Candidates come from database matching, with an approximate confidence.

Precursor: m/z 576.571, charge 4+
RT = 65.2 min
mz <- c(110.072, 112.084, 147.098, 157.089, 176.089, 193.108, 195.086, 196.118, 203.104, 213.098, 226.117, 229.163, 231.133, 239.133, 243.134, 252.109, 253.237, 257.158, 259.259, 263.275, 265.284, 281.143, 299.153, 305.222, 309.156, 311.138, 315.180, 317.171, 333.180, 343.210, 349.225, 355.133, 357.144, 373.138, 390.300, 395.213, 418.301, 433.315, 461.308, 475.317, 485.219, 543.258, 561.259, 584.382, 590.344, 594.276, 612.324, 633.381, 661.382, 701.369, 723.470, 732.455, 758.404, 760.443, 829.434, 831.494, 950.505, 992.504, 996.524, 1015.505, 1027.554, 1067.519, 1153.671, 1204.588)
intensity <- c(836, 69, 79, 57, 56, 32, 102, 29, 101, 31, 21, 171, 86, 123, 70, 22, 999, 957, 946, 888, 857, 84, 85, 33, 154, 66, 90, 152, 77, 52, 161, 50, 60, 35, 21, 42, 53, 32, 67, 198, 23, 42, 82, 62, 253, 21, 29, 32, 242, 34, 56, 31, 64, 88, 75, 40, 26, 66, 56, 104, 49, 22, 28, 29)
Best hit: [TMTpro]-GVEAVAIHGGK[TMTpro]DQEER, probable
Modifications: a TMTpro tag on the N-terminus and a TMTpro tag on K11
Elemental formula: C86[13C]14H165N25[15N]4O32
Bond coverage: 6 of 15
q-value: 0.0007
Neutral mass: 2302.255 Da
Peaks accounted for: y4 = 561.259, b2 = 461.308, b3 = 590.344, b4 = 661.382, b5 = 760.443, b6 = 831.494, y4-H2O = 543.258, a2 = 433.315, a5 = 732.455, H immonium = 110.072

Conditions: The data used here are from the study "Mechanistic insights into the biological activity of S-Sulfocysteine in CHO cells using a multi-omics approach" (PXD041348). In terms of species, the sample is from Cricetulus griseus. Recorded for this sample: run type: fraction series; strain: CHO-K1 GS; material: cells; extract: tryptic peptides, high pH reversed-phase fraction; fraction: fraction 2. The sample was digested using trypsin. Which instrument? timsTOF Pro.